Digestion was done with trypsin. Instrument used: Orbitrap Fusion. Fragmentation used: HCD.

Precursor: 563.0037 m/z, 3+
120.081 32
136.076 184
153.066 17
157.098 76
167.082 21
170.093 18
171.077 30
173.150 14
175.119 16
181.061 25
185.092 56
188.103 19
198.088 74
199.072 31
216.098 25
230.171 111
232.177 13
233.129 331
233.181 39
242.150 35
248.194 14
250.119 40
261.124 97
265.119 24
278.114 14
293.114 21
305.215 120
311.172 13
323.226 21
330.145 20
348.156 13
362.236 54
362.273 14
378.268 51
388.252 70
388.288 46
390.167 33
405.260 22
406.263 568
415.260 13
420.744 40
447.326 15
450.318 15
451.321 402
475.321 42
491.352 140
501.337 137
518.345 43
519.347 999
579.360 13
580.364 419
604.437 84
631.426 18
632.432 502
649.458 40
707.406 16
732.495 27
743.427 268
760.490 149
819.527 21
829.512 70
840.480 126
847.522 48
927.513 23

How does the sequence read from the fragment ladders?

The neutral mass calculated from the precursor m/z 563.0037 and charge 3+ is 1685.989 Da.

y ions read from the C-terminal end; the starting point is water plus a proton (19.018):
y1 451.321: +432.303 = K(+304.21)
y2 580.364: +129.043 = E
y3 743.427: +163.063 = Y
y4 840.480: +97.053 = P
y5 927.513: +87.033 = S
Gap from the last y ion to MH+: 759.48 = a stretch that the mass alone does not identify

b-ion ladder, read starting at the N-terminus, from a single proton (1.007):
b1 406.263: +405.256 = T with the terminal +304.21
b2 519.347: +113.084 = L/I
b3 632.432: +113.085 = L/I
b4 760.490: +128.058 = Q
b5 847.522: +87.032 = S

The peptide comes out as (tmtpro)-TIIQSPYEK(tmtpro), calculated mass 1685.985 Da. Telling L from I takes more than these masses.

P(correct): 99%
Fragment assignments: {"b2": 519.35, "b1": 406.26, "b3": 632.43, "y2": 580.36, "y1": 451.32, "internal PY-CO": 233.13, "y3": 743.43, "Imm-Y": 136.08, "b4": 760.49, "a2": 491.35, "b2-H2O": 501.34, "y4": 840.48, "intact tag": 305.22, "internal PY": 261.12, "a3": 604.44, "internal SP-CO": 157.10, "internal QS-H2O": 198.09, "b5-H2O": 829.51, "internal SP": 185.09, "a1": 378.27, "b5": 847.52, "y4++": 420.74, "internal IQ": 242.15, "internal PYE": 390.17, "a4": 732.50, "internal QS": 216.10, "internal YE-CO": 265.12, "y5": 927.51, "internal SP-H2O": 167.08, "a5": 819.53, "internal YE": 293.11, "internal SPY-H2O": 330.15, "internal QS-CO": 188.10, "internal SPY": 348.16}